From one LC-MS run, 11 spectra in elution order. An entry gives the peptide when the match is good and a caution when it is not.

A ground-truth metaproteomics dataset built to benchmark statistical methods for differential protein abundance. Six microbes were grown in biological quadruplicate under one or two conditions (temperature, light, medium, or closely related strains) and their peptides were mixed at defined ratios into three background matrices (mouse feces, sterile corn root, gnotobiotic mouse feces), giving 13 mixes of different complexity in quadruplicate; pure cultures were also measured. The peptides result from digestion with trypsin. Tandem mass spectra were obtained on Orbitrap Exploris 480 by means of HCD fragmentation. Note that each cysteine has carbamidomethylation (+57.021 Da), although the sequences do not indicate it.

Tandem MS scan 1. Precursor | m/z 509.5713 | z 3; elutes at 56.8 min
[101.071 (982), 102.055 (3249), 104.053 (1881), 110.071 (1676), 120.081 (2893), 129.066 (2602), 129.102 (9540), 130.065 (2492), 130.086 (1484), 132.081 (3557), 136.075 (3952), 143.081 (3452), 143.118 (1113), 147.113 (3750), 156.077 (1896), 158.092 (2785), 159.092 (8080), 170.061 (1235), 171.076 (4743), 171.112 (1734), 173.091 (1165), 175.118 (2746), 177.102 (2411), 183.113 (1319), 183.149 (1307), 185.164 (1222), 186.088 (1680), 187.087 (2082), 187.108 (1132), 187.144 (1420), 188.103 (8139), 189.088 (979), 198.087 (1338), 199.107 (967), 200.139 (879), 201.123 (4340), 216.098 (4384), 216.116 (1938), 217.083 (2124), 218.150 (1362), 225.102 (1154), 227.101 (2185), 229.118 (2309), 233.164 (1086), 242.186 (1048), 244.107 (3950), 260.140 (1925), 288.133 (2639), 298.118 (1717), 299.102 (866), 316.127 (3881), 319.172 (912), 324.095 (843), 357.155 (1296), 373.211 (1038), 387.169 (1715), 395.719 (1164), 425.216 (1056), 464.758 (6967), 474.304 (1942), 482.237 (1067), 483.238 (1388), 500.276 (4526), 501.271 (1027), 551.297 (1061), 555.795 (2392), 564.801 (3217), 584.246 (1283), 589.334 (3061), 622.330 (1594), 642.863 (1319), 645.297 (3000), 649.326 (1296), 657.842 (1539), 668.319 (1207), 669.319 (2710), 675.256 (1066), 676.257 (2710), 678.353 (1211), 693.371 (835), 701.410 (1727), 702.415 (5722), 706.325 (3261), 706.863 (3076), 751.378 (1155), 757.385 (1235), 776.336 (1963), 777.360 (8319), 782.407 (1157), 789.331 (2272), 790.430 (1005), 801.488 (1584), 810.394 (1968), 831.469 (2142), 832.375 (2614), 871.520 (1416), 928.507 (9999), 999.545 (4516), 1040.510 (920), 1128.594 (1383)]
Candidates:
  HVLSNAEMGYSYR, probability 90%
Modified residues: none
Mass error: -4.1 ppm
Neutral mass: 1525.692 Da
Order not fixed by the main ion series: H1-N5, G9-Y10, S11-Y12
What each peak is: immonium E at 102.06; immonium M at 104.05; immonium H at 110.07; immonium Y at 136.08; y_1-NH3 at 158.09; y_1 at 175.12; y_3 at 425.22; b_5 at 551.30; b_6 at 622.33; y_5 at 645.30; b_7 at 751.38; y_6 at 776.34

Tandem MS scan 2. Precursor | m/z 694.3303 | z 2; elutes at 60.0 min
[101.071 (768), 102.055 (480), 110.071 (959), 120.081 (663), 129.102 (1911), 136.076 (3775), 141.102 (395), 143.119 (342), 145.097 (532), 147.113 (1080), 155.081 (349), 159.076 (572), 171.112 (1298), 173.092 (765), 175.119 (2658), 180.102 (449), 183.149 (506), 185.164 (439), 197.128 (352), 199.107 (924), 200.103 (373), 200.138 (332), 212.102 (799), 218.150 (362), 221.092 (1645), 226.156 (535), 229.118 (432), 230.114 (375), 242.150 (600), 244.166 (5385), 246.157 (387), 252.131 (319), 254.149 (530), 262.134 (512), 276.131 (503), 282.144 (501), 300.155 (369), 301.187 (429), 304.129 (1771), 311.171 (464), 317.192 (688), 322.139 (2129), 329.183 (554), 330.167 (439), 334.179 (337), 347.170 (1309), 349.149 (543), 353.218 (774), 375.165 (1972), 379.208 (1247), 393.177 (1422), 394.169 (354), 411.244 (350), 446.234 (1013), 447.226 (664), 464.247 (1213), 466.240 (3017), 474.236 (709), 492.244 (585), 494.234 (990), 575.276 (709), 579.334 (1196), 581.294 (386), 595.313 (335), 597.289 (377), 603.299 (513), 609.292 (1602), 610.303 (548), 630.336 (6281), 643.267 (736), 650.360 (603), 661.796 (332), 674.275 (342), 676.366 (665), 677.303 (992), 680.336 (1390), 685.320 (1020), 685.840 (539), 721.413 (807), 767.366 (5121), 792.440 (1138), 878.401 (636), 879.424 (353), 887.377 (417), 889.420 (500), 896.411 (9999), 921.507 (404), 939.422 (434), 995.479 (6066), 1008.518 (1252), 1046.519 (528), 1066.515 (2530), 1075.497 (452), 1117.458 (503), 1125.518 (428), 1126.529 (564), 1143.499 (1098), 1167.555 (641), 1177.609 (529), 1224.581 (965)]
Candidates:
  YGTAVESAYEAAR, probability 99%
Modified residues: none
Mass error: +3.2 ppm
Neutral mass: 1386.646 Da
Order not fixed by the main ion series: none
What each peak is: immonium E at 102.06; immonium Y at 136.08; internal-AV-CO at 143.12; internal-TA-CO at 145.10; internal-TA-H2O at 155.08; internal-GT at 159.08; internal-AV at 171.11; internal-TA at 173.09; y_1 at 175.12; internal-GTA-H2O at 212.10; b_2 at 221.09; internal-VE at 229.12; internal-GTA at 230.11; y_2 at 246.16; internal-AVE-H2O at 282.14; internal-AVE at 300.16; b_3-H2O at 304.13; y_3 at 317.19; b_3 at 322.14; internal-GTAV at 329.18; b_4-H2O at 375.17; b_4 at 393.18; y_4 at 446.23; a_5 at 464.25; b_5-H2O at 474.24; b_5 at 492.24; y_11-H2O++ at 575.28; y_5 at 609.29; y_6 at 680.34; precursor-H2O++ at 685.32; y_7 at 767.37; y_8-H2O at 878.40; y_8 at 896.41; y_9 at 995.48; y_10 at 1066.52; y_11 at 1167.56; y_12 at 1224.58

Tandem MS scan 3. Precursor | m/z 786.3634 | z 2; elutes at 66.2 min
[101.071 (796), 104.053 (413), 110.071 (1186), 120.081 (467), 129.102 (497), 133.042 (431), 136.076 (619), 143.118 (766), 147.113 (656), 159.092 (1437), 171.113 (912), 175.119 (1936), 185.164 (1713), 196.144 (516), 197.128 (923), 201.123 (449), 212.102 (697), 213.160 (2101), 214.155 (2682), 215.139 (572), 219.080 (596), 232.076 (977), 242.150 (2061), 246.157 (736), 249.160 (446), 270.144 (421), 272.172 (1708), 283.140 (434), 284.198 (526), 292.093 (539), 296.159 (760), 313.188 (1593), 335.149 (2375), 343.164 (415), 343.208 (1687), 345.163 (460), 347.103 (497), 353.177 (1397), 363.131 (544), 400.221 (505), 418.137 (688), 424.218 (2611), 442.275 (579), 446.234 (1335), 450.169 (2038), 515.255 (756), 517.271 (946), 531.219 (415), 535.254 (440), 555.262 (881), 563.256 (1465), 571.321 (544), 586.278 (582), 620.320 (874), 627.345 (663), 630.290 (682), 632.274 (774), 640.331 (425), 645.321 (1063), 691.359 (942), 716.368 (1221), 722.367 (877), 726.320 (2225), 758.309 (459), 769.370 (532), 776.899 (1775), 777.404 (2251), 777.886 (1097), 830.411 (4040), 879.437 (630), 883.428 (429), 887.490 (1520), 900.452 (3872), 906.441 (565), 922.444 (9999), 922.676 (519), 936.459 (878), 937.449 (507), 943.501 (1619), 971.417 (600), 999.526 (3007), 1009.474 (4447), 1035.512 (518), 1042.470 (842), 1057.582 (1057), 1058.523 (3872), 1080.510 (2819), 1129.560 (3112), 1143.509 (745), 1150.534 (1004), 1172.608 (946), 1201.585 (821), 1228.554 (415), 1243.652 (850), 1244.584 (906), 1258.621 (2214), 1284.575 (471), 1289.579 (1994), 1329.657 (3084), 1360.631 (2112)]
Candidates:
  LSSGM[Oxidation]ASPVYIDCR, probability 99%
Modified residues: oxidation on M5
Mass error: +0.2 ppm
Neutral mass: 1570.712 Da
Order not fixed by the main ion series: L1-S2, G4-M5, P8-V9
What each peak is: immonium M at 104.05; immonium C(cam) at 133.04; immonium Y at 136.08; y_1 at 175.12; b_2 at 201.12; b_3-H2O at 270.14; internal-SGM[Oxidation] at 292.09; y_2 at 335.15; internal-SGM[Oxidation]A at 363.13; y_3 at 450.17; a_6 at 535.25; b_6 at 563.26; b_7-CH4SO at 586.28; b_7-H2O at 632.27; y_5 at 726.32; y_7 at 922.44; b_10 at 1009.47; y_9 at 1080.51; y_11 at 1284.58
Probably co-isolated: QLAGAMVNSQEVAPR (2+, m/z 785.90): b_2 at 242.15; y_2 at 272.17; b_3 at 313.19; y_3 at 343.21; y_4 at 442.28; y_5 at 571.32; y_8 at 900.45; y_9 at 999.53; y_12 at 1258.62; y_13 at 1329.66

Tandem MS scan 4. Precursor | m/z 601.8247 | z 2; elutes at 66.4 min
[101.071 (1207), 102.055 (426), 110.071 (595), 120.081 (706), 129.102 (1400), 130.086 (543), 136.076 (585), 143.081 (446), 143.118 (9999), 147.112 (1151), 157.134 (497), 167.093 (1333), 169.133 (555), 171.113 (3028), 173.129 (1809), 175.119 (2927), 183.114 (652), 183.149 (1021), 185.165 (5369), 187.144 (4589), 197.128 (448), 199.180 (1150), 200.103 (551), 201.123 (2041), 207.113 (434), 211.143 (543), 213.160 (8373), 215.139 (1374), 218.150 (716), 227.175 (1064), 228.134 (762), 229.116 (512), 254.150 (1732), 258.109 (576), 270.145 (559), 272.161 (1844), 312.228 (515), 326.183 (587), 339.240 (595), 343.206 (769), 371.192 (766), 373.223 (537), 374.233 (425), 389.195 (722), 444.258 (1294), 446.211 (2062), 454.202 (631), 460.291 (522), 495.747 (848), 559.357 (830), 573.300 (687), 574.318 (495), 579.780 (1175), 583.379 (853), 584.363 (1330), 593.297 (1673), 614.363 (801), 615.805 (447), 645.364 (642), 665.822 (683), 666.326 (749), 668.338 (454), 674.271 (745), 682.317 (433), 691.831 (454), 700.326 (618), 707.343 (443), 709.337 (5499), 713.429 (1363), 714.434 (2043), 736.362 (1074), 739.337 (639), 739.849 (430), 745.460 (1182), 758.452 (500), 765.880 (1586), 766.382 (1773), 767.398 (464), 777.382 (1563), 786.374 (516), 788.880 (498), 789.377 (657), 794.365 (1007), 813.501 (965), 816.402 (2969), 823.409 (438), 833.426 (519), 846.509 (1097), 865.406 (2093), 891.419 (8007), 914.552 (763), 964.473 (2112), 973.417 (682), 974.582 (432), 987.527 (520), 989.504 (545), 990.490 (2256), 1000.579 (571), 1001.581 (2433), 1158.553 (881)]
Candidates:
  VIVPSNPYDAK, probability 99%
Modified residues: none
Mass error: +0.5 ppm
Neutral mass: 1201.635 Da
Order not fixed by the main ion series: V1-I2, S5-N6, P7-D9
What each peak is: y_1-H2O at 129.10; y_1-NH3 at 130.09; immonium Y at 136.08; y_1 at 147.11; a_2 at 185.17; y_2-NH3 at 201.12; b_2 at 213.16; y_2 at 218.15; b_3 at 312.23; y_8++ at 446.21; y_9++ at 495.75; y_5 at 593.30; y_7 at 794.37; y_8 at 891.42; y_9 at 990.49
Probably co-isolated: LNQTSVVALTR (2+, m/z 601.35): y_1 at 175.12; b_2 at 228.13; y_4 at 460.29; y_5 at 559.36; y_7 at 745.46; y_8 at 846.51

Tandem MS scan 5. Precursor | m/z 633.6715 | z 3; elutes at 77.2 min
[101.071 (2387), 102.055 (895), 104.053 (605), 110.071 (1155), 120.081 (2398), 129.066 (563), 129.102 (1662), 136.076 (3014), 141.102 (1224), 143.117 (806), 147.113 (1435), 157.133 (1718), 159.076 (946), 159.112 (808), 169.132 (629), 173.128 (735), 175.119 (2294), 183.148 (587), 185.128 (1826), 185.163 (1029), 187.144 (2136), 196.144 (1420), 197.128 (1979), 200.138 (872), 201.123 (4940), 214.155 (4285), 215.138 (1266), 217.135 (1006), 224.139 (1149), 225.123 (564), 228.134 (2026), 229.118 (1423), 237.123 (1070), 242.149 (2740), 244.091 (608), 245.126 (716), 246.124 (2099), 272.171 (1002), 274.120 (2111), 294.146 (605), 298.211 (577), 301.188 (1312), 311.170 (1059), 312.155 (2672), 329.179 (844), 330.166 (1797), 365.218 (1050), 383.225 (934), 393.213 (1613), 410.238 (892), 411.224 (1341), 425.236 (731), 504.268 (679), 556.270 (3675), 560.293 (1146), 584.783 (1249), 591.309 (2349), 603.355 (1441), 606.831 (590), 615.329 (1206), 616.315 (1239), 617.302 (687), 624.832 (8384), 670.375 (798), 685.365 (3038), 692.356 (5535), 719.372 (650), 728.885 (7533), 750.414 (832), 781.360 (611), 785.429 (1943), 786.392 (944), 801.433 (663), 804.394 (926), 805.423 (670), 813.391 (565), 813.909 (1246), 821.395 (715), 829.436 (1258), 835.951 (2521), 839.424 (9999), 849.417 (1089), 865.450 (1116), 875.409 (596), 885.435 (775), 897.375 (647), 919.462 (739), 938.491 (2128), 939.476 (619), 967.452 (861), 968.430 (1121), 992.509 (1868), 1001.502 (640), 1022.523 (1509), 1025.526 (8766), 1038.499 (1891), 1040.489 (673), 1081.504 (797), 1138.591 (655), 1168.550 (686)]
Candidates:
  DITISGTYAGNPARPLPR, probability 70%
  DLTISNIERQNVLNNR, probability 20%
Neutral mass: 1897.993 Da
What each peak is (first sequence): immonium Y at 136.08; y_1 at 175.12; a_2 at 201.12; b_2 at 229.12; y_2 at 272.17; b_3-H2O at 312.16; b_3 at 330.17; b_4-H2O at 425.24; y_13++ at 685.37; y_14++ at 728.89; y_15++ at 785.43; b_16-H2O++ at 805.42; y_16++ at 835.95
Probably co-isolated: QLSVFTSEVTR (2+, m/z 633.84): b_2 at 242.15; b_3 at 329.18; y_5 at 591.31; y_6 at 692.36; y_7 at 839.42; y_8 at 938.49; y_9 at 1025.53

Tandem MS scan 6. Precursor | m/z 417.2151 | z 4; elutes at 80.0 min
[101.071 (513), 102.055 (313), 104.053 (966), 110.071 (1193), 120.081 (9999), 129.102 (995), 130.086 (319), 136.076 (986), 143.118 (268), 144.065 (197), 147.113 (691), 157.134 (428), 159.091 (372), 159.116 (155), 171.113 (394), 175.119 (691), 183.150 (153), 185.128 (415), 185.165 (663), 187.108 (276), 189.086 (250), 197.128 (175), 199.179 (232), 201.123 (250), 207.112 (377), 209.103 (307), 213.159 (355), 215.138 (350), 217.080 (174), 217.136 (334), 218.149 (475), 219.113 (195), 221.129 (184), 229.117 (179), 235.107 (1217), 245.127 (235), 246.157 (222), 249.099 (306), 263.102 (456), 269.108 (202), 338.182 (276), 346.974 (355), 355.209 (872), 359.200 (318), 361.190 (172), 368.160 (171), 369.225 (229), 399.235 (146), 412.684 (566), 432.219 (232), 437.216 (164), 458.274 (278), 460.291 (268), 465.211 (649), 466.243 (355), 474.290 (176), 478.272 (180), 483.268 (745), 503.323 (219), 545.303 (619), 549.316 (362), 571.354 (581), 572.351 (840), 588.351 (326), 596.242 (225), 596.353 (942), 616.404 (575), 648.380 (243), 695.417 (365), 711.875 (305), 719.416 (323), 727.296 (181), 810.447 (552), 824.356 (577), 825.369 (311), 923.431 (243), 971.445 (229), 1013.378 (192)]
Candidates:
  FPTEHMLDVIQHAK, probability 99%
Modified residues: none
Mass error: -1.9 ppm
Neutral mass: 1664.831 Da
Order not fixed by the main ion series: F1-P2, T3-L7
What each peak is: immonium Q at 101.07; immonium E at 102.06; immonium M at 104.05; immonium H at 110.07; immonium F at 120.08; y_1-H2O at 129.10; y_1-NH3 at 130.09; y_1 at 147.11; internal-VI-CO at 185.17; y_2-NH3 at 201.12; internal-HA at 209.10; internal-VI at 213.16; a_2 at 217.14; y_2 at 218.15; internal-LD at 229.12; b_2 at 245.13; internal-HM at 269.11; y_3-NH3 at 338.18; y_3 at 355.21; internal-TEH at 368.16; internal-PTEH at 465.21; y_4-NH3 at 466.24; y_4 at 483.27; y_5 at 596.35; y_6 at 695.42; y_7 at 810.45

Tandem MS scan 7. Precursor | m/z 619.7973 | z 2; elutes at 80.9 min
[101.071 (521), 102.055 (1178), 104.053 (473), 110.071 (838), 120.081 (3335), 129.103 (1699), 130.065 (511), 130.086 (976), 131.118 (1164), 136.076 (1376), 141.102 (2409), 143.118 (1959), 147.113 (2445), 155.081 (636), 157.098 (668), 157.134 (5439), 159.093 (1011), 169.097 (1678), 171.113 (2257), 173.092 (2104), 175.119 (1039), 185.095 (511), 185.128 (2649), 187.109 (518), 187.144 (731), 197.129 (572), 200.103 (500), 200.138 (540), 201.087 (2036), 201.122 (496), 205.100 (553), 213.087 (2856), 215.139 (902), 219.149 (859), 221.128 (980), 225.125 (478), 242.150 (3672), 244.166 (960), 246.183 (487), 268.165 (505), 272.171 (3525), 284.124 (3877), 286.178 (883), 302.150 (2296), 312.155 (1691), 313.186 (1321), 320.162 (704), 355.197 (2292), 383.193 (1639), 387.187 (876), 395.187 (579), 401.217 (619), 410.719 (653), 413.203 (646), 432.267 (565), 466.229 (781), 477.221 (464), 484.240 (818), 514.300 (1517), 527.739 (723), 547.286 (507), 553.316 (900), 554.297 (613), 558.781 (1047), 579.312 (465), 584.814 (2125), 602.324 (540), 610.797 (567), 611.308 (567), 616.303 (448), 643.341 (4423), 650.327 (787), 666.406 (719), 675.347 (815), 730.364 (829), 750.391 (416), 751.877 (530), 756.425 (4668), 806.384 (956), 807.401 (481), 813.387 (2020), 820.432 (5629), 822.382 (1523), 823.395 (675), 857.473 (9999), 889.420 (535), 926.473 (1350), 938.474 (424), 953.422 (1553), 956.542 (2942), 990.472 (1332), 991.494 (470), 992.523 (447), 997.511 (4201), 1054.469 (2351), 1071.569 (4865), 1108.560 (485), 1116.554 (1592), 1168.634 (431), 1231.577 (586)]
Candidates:
  ALTMM[Oxidation]QDWVK, probability 80%
  ALTM[Oxidation]MQDWVK, probability 15%
Neutral mass: 1237.580 Da
What each peak is (first sequence): immonium Q at 101.07; immonium M at 104.05; y_1-H2O at 129.10; y_1-NH3 at 130.09; y_1 at 147.11; a_2 at 157.13; immonium W at 159.09; b_2 at 185.13; y_2 at 246.18; b_3-H2O at 268.17; b_3 at 286.18; y_8++ at 527.74; y_4 at 547.29; precursor-H2O++ at 610.80; y_5 at 675.35; y_6 at 822.38; y_7-CH4SO at 889.42; y_7 at 953.42; y_8-CH4SO at 990.47; y_8 at 1054.47
Probably co-isolated: APDVTIEIEPR (2+, m/z 620.33): b_2 at 169.10; y_1 at 175.12; y_2 at 272.17; b_3 at 284.12; b_4 at 383.19; y_3 at 401.22; b_5 at 484.24; y_4 at 514.30; y_5 at 643.34; y_6 at 756.43; y_7 at 857.47; y_8 at 956.54; y_9 at 1071.57

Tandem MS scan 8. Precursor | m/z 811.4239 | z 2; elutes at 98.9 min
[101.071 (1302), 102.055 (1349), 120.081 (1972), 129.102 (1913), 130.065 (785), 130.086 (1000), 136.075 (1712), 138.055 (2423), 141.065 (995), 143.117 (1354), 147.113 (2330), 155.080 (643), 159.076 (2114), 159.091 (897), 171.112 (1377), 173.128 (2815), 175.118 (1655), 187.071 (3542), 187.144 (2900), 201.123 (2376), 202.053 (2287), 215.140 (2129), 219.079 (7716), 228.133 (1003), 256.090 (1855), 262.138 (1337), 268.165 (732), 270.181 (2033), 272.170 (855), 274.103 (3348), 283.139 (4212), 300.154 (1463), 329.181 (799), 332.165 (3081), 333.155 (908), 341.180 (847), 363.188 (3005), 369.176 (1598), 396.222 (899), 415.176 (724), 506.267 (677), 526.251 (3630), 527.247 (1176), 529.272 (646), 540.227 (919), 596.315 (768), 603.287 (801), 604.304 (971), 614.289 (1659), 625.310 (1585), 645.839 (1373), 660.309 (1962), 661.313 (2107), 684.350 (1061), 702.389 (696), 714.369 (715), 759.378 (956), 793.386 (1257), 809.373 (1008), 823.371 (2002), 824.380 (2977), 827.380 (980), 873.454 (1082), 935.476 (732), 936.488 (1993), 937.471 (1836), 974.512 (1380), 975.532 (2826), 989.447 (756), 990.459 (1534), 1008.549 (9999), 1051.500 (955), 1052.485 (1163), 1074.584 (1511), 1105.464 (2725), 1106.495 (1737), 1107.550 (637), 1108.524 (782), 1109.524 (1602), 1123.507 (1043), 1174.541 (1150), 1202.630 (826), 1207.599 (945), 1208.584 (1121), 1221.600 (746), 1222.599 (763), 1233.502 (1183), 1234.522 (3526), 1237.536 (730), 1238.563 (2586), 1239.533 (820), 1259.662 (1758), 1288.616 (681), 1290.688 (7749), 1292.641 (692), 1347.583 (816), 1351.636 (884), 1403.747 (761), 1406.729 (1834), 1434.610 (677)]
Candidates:
  AM[Oxidation]LPGQPVGGGFFTVK, probability 90%
Modified residues: oxidation on M2
Mass error: -0.1 ppm
Neutral mass: 1620.833 Da
Order not fixed by the main ion series: A1-M2, P4-Q6, P7-V15
What each peak is: immonium Q at 101.07; immonium F at 120.08; y_1-H2O at 129.10; y_1-NH3 at 130.09; y_1 at 147.11; b_2-CH4SO at 155.08; b_2 at 219.08; b_3-CH4SO at 268.17; internal-PGQ at 283.14; b_3 at 332.17; internal-LPGQ at 396.22; b_6 at 614.29; y_13++ at 645.84; y_14++ at 702.39; b_8-NH3 at 793.39; y_10 at 1008.55; y_13 at 1290.69; y_14 at 1403.75

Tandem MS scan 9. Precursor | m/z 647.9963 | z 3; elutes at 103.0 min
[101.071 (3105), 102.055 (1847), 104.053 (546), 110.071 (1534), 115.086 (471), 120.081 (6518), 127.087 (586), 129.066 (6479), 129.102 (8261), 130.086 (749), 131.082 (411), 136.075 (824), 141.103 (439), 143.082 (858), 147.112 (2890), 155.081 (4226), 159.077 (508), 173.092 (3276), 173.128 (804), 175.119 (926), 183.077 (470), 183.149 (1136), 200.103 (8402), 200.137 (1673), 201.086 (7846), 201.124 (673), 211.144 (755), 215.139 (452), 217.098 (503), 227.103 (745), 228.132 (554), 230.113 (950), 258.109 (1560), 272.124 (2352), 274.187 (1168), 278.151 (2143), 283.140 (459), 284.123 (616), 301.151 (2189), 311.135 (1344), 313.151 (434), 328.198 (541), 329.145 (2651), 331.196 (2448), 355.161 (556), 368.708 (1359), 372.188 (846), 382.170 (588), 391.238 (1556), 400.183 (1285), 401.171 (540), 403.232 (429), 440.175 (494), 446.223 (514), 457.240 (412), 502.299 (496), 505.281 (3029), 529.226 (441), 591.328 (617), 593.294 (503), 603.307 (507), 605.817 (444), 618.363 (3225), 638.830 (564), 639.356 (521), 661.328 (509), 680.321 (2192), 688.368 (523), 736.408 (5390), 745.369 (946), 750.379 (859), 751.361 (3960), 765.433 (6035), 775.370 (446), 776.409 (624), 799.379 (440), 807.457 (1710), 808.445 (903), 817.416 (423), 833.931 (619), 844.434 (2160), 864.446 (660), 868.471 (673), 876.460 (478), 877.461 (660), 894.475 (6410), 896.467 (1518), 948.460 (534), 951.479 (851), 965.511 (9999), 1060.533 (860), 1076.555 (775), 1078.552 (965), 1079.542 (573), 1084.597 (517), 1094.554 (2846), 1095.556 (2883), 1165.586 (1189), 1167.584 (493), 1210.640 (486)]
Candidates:
  ATIKTDDVFSIASFDPSK, probability 99%
Modified residues: none
Mass error: -3.1 ppm
Neutral mass: 1940.967 Da
Order not fixed by the main ion series: A1-T2, I3-D7, P16-S17
What each peak is: immonium F at 120.08; y_1-H2O at 129.10; y_1-NH3 at 130.09; y_1 at 147.11; b_2-H2O at 155.08; b_2 at 173.09; y_3 at 331.20; y_4 at 446.22; y_5 at 593.29; y_6 at 680.32; b_7 at 745.37; y_7 at 751.36; b_8 at 844.43; y_8 at 864.45; y_9 at 951.48; b_10-H2O at 1060.53; b_10 at 1078.55
Probably co-isolated: GAAEAEFLNLMK (2+, m/z 647.33): b_2 at 129.07; b_3 at 200.10; y_2 at 278.15; b_4 at 329.15; y_3 at 391.24; b_5 at 400.18; y_4 at 505.28; b_6 at 529.23; y_5 at 618.36; y_6 at 765.43; y_7 at 894.48; y_8 at 965.51; y_9 at 1094.55; y_10 at 1165.59

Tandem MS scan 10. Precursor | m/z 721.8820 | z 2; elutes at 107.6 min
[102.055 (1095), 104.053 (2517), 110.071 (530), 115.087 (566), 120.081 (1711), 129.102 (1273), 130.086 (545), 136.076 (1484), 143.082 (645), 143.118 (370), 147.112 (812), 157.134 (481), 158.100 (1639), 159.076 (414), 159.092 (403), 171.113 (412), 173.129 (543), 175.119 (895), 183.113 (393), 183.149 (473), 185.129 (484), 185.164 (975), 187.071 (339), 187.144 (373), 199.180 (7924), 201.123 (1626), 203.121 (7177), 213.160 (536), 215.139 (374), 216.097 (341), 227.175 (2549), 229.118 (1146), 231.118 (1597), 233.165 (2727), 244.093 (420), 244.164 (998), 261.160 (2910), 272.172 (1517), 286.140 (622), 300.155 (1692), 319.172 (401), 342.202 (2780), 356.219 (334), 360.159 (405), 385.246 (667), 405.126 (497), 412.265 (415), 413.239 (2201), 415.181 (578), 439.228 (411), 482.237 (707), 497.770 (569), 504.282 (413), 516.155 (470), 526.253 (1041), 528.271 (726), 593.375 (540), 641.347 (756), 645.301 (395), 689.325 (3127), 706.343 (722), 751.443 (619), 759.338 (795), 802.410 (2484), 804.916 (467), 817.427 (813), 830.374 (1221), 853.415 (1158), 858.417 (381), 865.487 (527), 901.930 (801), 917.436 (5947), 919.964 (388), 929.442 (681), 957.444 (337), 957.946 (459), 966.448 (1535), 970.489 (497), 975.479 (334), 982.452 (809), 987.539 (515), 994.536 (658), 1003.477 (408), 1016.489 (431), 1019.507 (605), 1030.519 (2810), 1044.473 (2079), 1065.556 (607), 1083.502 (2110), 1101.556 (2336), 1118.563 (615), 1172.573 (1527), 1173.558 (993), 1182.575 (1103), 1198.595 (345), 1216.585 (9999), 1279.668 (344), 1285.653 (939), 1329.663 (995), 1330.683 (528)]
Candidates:
  IIDALDIYSTYR, probability 99%
Modified residues: none
Mass error: +2.9 ppm
Neutral mass: 1441.749 Da
Order not fixed by the main ion series: Y8-S9, T10-Y11
What each peak is: immonium Y at 136.08; y_1 at 175.12; a_2 at 199.18; b_2 at 227.18; internal-IDA at 300.16; b_3 at 342.20; a_4 at 385.25; b_4 at 413.24; internal-DALD at 415.18; y_3 at 439.23; b_6 at 641.35; y_5 at 689.33; y_6 at 802.41; y_7 at 917.44; y_8 at 1030.52; y_9 at 1101.56; y_10 at 1216.59; y_11 at 1329.66
Probably co-isolated: MVESSDDILKDVANYYSGR (3+, m/z 721.34): y_3 at 319.17; b_3 at 360.16; y_4 at 482.24; y_5 at 645.30; y_6 at 759.34; y_7 at 830.37; y_8 at 929.44; y_9 at 1044.47; y_10 at 1172.57; y_11 at 1285.65

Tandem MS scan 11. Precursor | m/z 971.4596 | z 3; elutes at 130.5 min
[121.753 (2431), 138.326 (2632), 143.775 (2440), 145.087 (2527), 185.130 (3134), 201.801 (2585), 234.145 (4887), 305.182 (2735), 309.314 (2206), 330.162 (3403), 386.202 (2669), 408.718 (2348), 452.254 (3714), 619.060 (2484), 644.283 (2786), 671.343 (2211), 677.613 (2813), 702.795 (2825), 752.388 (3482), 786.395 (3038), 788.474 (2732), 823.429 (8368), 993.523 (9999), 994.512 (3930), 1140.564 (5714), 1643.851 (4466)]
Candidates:
  QAIDDDSNQTGQMLAALM[Oxidation]GIAQATFASK, probability 90%
Modified residues: oxidation on M18
Mass error: -4.2 ppm
Neutral mass: 2911.357 Da
Order not fixed by the main ion series: Q1-L17, G19-I20, Q22-T24, S27-K28
What each peak is: internal-AI at 185.13; y_2 at 234.15; y_3 at 305.18; y_4 at 452.25; y_7 at 752.39; y_8 at 823.43; y_10 at 993.52; y_11 at 1140.56